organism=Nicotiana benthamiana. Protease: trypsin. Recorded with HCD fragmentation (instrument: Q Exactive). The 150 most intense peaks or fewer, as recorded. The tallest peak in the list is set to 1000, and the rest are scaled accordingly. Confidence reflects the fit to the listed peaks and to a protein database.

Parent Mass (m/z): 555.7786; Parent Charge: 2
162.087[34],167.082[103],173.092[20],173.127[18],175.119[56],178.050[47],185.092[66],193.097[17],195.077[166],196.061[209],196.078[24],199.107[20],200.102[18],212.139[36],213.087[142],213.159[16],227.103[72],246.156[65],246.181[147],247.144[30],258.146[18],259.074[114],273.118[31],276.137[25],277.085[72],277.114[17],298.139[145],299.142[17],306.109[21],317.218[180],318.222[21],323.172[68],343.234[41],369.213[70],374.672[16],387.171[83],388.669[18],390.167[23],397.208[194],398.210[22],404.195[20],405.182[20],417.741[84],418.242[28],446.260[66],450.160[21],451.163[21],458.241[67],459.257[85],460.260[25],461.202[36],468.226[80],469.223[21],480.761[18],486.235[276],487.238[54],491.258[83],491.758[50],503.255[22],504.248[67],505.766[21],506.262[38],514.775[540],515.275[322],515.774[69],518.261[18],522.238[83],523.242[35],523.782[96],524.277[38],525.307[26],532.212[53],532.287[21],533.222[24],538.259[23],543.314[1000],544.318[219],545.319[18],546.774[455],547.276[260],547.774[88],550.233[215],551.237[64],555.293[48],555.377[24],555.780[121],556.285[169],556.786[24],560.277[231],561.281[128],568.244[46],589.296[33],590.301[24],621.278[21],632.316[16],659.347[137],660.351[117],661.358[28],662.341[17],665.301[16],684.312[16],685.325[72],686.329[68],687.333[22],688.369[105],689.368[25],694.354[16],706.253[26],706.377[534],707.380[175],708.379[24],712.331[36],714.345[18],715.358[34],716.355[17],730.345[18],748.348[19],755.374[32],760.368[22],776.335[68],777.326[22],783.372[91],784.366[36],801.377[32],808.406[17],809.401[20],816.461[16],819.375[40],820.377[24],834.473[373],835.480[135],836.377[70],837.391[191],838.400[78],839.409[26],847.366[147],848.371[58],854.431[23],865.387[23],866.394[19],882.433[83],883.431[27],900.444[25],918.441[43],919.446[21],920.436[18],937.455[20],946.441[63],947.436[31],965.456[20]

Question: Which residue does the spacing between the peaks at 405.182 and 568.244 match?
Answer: A difference of 163.062 is observed; it matches tyrosine (Y), residue mass 163.063.

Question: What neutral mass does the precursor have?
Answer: 1109.543 Da, found by subtracting 1.00728 from the m/z and multiplying the difference by 2.

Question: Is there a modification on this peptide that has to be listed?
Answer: Yes, oxidation on M2.

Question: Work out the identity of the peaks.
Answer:
- 246.181: y2
- 317.218: y3
- 446.260: y4
- 543.314: y5
- 706.377: y6
- 834.473: y7
- 417.741: y7^2
- 491.258: y8^2
- 277.085: b2
- 405.182: b3
- 568.244: b4
- 665.301: b5
- 525.307: y5-18
- 688.369: y6-18
- 816.461: y7-18
- 459.257: y8-64^2
- 213.087: b2-64
- 259.074: b2-18
- 387.171: b3-18
- 504.248: b4-64
- 550.233: b4-18
- 730.345: b6-64
- 776.335: b6-18
- 388.669: b6-18^2
- 801.377: b7-64
- 847.366: b7-18
- 900.444: b8-64
- 946.441: b8-18
- 523.782: prec-64^2
- 546.774: prec-18^2
- 555.780: prec^2
- 199.107: int. PE-28
- 227.103: int. PE
- 276.137: int. M[+15.9949]K
- 298.139: int. PEA
- 390.167: int. YPE
- 397.208: int. PEAV
- 461.202: int. YPEA
- 518.261: int. KYPE
- 299.142: int. PEA isotope
- 318.222: y3 isotope
- 398.210: int. PEAV isotope
- 418.242: y7^2 isotope
- 491.758: y8^2 isotope
- 544.318: y5 isotope
- 545.319: y5 2nd isotope
- 547.276: prec-18^2 isotope
- 547.774: prec-18^2 2nd isotope
- 551.237: b4-18 isotope
- 689.368: y6-18 isotope
- 707.380: y6 isotope
- 708.379: y6 2nd isotope
- 835.480: y7 isotope
- 848.371: b7-18 isotope
- 947.436: b8-18 isotope

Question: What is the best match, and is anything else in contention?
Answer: EM[+15.9949]KYPEAVK
How sure: 99%

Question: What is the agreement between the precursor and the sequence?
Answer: The theoretical m/z is 555.7786, which gives an error of 0.0 ppm.